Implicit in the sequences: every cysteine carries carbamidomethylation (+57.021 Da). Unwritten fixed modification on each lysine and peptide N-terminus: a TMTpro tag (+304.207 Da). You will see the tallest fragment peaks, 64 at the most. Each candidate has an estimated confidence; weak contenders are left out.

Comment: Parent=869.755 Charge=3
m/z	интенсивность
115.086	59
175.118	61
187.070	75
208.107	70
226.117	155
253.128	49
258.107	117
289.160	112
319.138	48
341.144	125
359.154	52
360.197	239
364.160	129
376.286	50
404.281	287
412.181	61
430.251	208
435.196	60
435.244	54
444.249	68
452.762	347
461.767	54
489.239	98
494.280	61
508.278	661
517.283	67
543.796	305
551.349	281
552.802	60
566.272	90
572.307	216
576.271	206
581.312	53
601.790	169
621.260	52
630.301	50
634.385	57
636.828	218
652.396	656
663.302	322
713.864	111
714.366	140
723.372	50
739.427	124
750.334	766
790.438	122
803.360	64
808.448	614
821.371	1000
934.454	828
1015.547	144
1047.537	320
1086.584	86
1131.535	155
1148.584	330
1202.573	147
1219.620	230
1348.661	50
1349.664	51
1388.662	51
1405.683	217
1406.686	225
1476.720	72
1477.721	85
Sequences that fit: unknown
Measured neutral mass: 2606.243 Da

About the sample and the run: Recorded for this sample: fraction: 1. The proteins were cleaved with trypsin. Fragmented using HCD.